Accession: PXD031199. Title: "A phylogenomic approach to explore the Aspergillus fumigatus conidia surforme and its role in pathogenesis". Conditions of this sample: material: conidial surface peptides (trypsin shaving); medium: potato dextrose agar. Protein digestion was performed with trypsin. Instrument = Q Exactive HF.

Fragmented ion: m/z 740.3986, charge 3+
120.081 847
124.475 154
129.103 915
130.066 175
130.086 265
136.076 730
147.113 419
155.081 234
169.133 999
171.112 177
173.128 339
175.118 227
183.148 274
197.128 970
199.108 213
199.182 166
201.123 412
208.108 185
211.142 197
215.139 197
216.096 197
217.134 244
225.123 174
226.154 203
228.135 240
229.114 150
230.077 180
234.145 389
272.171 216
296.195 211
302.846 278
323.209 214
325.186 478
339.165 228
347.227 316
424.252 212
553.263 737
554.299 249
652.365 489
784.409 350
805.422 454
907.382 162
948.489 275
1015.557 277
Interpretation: VPVQLDPPKDDPITVEELSK
P(correct): 90%
Modifications: none | Molecular formula: C99H163N23O34 | Precursor mass error: +0.3 ppm | Share of listed intensity explained: 50% | Bonds covered: 9 of 19 | Observed mass: 2218.174 Da | Order not fixed by the main ion series: V1-P2, L5-D6, P7-D11, P12-I13, T14-E17
Matched peaks:
* 169.133 = a2
* 197.128 = b2
* 129.103 = y1-H2O
* 553.263 = internal PPKDD
* 652.365 = b6
* 325.186 = internal PVQ
* 805.422 = y7
* 147.113 = y1
* 234.145 = y2
* 784.409 = y14^2
* 347.227 = y3
* 1015.557 = y9
* 130.086 = y1-NH3
* 424.252 = b4
* 296.195 = b3